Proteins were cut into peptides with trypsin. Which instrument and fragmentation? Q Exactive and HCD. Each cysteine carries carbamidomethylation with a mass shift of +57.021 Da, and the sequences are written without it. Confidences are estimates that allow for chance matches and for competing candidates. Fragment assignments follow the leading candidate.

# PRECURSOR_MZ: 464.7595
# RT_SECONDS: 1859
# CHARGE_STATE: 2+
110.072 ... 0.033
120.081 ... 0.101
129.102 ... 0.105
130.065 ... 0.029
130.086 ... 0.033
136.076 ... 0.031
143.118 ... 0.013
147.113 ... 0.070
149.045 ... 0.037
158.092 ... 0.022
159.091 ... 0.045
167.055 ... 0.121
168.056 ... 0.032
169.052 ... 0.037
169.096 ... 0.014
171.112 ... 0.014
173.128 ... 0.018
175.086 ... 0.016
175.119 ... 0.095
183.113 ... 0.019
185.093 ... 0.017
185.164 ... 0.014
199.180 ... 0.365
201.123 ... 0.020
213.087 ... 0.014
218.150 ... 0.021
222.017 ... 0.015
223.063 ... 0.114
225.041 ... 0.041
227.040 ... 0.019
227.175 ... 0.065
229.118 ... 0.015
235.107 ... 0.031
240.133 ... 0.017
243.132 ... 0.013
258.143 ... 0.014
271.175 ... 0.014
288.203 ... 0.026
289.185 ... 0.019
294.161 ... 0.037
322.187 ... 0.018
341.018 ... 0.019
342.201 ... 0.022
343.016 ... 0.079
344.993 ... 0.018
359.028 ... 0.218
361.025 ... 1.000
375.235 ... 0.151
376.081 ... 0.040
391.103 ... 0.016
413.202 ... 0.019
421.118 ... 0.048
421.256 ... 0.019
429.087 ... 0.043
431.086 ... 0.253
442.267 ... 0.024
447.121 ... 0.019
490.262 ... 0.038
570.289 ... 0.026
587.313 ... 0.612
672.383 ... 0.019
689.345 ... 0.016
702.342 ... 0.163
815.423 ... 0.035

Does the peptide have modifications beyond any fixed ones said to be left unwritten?
None to report.

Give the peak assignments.
587.313 y(5); 199.180 a(2); 702.342 y(6); 375.235 y(3); 175.119 y(1); 227.175 b(2); 490.262 y(4); 294.161 y(5) 2+; 815.423 y(7); 288.203 y(2); 570.289 y(5)-NH3; 158.092 y(1)-NH3; 342.201 b(3); 413.202 internal-PDSL; 271.175 y(2)-NH3

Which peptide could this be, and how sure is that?
LIDPDSLR
Confidence in the match: 0.99

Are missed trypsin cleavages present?
No, none.

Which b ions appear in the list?
b2 and b3.